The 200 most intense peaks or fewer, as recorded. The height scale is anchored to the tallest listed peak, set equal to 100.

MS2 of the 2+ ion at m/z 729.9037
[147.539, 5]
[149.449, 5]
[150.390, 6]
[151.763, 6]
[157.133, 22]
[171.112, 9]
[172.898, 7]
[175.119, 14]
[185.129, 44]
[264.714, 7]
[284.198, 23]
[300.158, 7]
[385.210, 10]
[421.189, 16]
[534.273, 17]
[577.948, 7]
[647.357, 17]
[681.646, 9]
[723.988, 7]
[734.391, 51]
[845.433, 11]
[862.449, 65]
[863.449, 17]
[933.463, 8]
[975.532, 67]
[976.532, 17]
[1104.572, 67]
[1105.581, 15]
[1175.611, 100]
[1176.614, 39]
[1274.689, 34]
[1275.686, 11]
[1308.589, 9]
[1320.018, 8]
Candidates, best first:
1) ALVAELQSLLMDR 99%
Formula: C63H111N17O20S
Monoisotopic mass: 1457.7912 Da
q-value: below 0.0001
Source protein: Ribosomal RNA small subunit methyltransferase A (rsmA, A0A0D8FX85)
Position in protein: 67-79
Organism: Ferrimicrobium acidiphilum
Precursor neutral mass: 1457.793 Da
Peak annotations: 157.133 is a2+, 171.112 is int VA, 175.119 is y1+, 185.129 is b2+, 284.198 is b3+, 300.158 is int VAE, 421.189 is y3+, 534.273 is y4+, 647.357 is y5+, 734.391 is y6+, 862.449 is y7+, 863.449 is y7+ isotope, 975.532 is y8+, 976.532 is y8+ isotope, 1104.572 is y9+, 1105.581 is y9+ isotope, 1175.611 is y10+, 1176.614 is y10+ isotope, 1274.689 is y11+, 1275.686 is y11+ isotope

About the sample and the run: The biological material was derived from Ferrimicrobium acidiphilum DSM 19497. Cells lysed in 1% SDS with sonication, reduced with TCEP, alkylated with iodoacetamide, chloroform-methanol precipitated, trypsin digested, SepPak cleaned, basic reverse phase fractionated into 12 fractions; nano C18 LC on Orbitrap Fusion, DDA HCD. Experimental condition: strain: DSM 19497; material: cells. The digest was prepared with trypsin. Fragmentation: HCD; instrument: Orbitrap Fusion.